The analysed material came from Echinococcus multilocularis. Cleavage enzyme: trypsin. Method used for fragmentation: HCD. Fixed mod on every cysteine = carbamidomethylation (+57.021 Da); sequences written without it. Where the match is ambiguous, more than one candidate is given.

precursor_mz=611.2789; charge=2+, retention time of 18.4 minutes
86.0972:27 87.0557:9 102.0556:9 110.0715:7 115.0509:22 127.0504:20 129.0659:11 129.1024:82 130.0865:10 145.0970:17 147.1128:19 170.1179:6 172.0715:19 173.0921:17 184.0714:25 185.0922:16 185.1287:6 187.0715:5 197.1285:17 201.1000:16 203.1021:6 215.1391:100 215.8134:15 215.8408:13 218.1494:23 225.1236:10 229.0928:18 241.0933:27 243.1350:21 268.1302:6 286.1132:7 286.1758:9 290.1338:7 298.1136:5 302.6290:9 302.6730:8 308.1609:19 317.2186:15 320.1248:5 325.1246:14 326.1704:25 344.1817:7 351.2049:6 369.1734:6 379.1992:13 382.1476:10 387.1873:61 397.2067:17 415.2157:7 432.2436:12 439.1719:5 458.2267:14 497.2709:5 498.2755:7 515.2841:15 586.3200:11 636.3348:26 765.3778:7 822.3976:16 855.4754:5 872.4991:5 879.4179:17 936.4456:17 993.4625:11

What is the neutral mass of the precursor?
That works out to 1220.543 Da: (m/z − 1.00728) × 2.

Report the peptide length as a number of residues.
It has 15 residues.

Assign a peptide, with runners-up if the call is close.
GGGGGGGGEGFDVAK
ID confidence: 0.99

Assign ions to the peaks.
  87.0557 a2
  102.0556 imm(E)
  115.0509 b2
  129.1024 y1-H2O
  130.0865 y1-NH3
  147.1128 y1
  172.0715 b3
  201.1000 a4
  218.1494 y2
  229.0928 b4
  286.1132 b5
  317.2186 y3
  320.1248 internal GFD
  325.1246 b6-H2O
  382.1476 b7-H2O
  415.2157 y4-NH3
  432.2436 y4
  439.1719 b8-H2O
  636.3348 y6
  765.3778 y7
  822.3976 y8
  879.4179 y9
  936.4456 y10
  993.4625 y11

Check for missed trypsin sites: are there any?
Missed cleavages: none.